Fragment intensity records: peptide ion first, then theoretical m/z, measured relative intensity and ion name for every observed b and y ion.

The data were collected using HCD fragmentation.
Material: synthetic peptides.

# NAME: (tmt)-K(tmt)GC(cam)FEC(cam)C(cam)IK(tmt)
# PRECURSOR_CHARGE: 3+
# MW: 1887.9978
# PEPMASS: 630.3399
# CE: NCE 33
# mz, Rel. Int., ion
294.218, 15, b1^2
376.276, 100, y1
402.744, 26, b3^2
405.214, 9, y4^2
476.278, 25, b4^2
489.360, 41, y2
540.799, 74, b5^2
587.428, 8, b1
620.815, 43, b6^2
649.390, 42, y3
700.830, 60, b7^2
757.372, 17, b8^2
809.421, 41, y4
938.464, 16, y5
1080.591, 6, b5
1085.532, 11, y6
1302.584, 8, y8
//

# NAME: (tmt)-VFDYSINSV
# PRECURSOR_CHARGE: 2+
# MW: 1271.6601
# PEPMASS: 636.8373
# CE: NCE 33
# mz, Rel. Int., ion
118.086, 7, y1
205.118, 30, y2
319.161, 7, y3
329.239, 7, b1
476.307, 7, b2
591.334, 36, b3
754.397, 34, b4
841.429, 100, b5
954.513, 35, b6
1068.556, 17, b7
//

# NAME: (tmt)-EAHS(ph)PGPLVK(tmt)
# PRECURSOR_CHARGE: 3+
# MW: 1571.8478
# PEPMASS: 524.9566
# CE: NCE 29
# mz, Rel. Int., ion
284.158, 9, b3^2
343.244, 64, y4^2
359.213, 6, b1
367.657, 41, b4^2
371.755, 8, y5^2
376.276, 97, y1
416.184, 6, b5^2
420.281, 100, y6^2
430.250, 16, b2
444.694, 92, b6^2
475.344, 89, y2
549.763, 21, b8^2
567.309, 25, b3
588.428, 28, y3
599.297, 11, b9^2
685.481, 64, y4
742.502, 19, y5
839.555, 9, y6
888.381, 6, b6
//

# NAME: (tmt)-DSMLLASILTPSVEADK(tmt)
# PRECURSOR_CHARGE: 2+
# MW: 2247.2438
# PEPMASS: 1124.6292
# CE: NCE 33
# mz, Rel. Int., ion
345.197, 21, b1
376.276, 100, y1
432.229, 16, b2
491.303, 16, y2
562.340, 27, y3
563.270, 39, b3
676.354, 64, b4
691.382, 17, y4
789.438, 66, b5
790.451, 20, y5
860.475, 56, b6
877.483, 5, y6
947.507, 43, b7
974.536, 92, y7
1060.591, 20, b8
1075.583, 39, y8
1173.675, 30, b9
1188.667, 36, y9
1274.723, 25, b10
1301.751, 10, y10
1388.783, 17, y11
1459.821, 16, y12
1572.905, 7, y13
1685.989, 2, y14
1872.983, 1, b16
//

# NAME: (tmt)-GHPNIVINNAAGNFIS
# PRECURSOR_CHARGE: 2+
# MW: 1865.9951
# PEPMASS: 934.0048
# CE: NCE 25
# mz, Rel. Int., ion
424.251, 53, b2
594.838, 11, b9^2
608.304, 8, y6
630.357, 22, b10^2
635.346, 8, b4
665.875, 17, b11^2
679.341, 9, y7
694.386, 7, b12^2
748.430, 30, b5
751.407, 47, b13^2
824.941, 100, b14^2
847.499, 50, b6
881.484, 25, b15^2
960.583, 40, b7
1074.626, 23, b8
1330.743, 11, b11
//

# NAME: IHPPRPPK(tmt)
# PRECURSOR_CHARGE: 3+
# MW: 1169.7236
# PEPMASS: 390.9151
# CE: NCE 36
# mz, Rel. Int., ion
237.168, 2, y2^2
251.150, 30, b2
285.694, 12, y3^2
363.745, 8, y4^2
376.276, 34, y1
412.271, 19, y5^2
460.798, 100, y6^2
473.328, 17, y2
529.327, 2, y7^2
570.381, 26, y3
823.535, 2, y5
//

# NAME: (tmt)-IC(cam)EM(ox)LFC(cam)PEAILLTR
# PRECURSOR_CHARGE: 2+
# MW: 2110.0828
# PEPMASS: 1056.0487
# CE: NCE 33
# mz, Rel. Int., ion
175.119, 46, y1
276.167, 12, y2
343.254, 100, b1
389.251, 15, y3
502.335, 19, y4
503.285, 31, b2
615.419, 8, y5
632.328, 54, b3
686.456, 50, y6
779.363, 15, b4
892.447, 15, b5
912.551, 65, y8
1039.515, 19, b6
1072.582, 54, y9
1199.546, 31, b7
1219.650, 54, y10
1332.734, 27, y11
1496.678, 8, b10
//

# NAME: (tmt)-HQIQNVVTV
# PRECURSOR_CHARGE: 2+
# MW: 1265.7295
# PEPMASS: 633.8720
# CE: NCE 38
# mz, Rel. Int., ion
110.071, 7, imm(H)
118.086, 2, y1
219.134, 18, y2
367.229, 14, b1
368.719, 57, b4^2
425.740, 100, b5^2
475.274, 24, b6^2
495.288, 24, b2
608.372, 23, b3
736.430, 9, b4
850.473, 14, b5
949.542, 5, b6
1048.610, 1, b7
//

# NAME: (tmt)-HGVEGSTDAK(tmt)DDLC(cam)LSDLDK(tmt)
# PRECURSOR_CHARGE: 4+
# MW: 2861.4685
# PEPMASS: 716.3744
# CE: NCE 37
# mz, Rel. Int., ion
262.163, 5, b3^2
302.697, 2, y3^2
326.684, 14, b4^2
355.195, 20, b5^2
367.229, 14, b1
376.276, 93, y1
398.711, 10, b6^2
424.251, 12, b2
449.235, 3, b7^2
480.933, 6, b10^3
491.303, 100, y2
506.749, 20, b8^2
519.275, 4, b11^3
523.319, 21, b3
557.618, 12, b12^3
595.312, 4, b13^3
604.387, 43, y3
652.362, 16, b4
709.383, 17, b5
719.414, 43, y4
720.896, 12, b10^2
778.409, 19, b11^2
796.415, 10, b6
806.446, 53, y5
835.923, 76, b12^2
892.465, 32, b13^2
897.463, 3, b7
919.530, 11, y6
972.480, 20, b14^2
1012.490, 8, b8
1029.022, 3, b15^2
1079.560, 3, y7
1130.052, 7, b17^2
//

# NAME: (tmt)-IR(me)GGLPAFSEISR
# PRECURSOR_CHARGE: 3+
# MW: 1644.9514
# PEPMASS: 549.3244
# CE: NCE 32
# mz, Rel. Int., ion
175.119, 31, y1
257.189, 4, b2^2
262.151, 5, y2
314.211, 5, b4^2
343.254, 5, b1
370.753, 19, b5^2
375.235, 27, y3
419.279, 12, b6^2
453.738, 58, y8^2
454.798, 35, b7^2
504.278, 15, y4
528.332, 100, b8^2
571.848, 23, b9^2
591.310, 38, y5
636.369, 77, b10^2
652.359, 5, y12^2
692.911, 19, b11^2
736.427, 13, b12^2
738.378, 40, y6
740.498, 17, b5
809.415, 22, y7
906.468, 30, y8
908.588, 7, b7
//

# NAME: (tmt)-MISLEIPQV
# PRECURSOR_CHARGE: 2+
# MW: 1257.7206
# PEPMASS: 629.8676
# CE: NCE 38
# mz, Rel. Int., ion
246.145, 9, y2
343.198, 48, y3
361.211, 11, b1
474.295, 10, b2
561.327, 16, b3
674.411, 21, b4
785.440, 2, y7
803.453, 100, b5
916.538, 19, b6
//

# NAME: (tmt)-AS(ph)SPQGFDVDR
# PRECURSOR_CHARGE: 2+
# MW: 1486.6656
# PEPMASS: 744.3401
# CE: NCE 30
# mz, Rel. Int., ion
175.119, 100, y1
290.146, 6, y2
301.207, 38, b1
389.214, 79, y3
468.206, 22, b2
504.241, 7, y4
555.238, 11, b3
708.331, 11, y6
780.349, 7, b5
836.390, 3, y7
837.371, 4, b6
933.442, 38, y8
984.439, 5, b7
1020.474, 44, y9
1099.466, 17, b8
1198.534, 4, b9
1313.561, 12, b10
//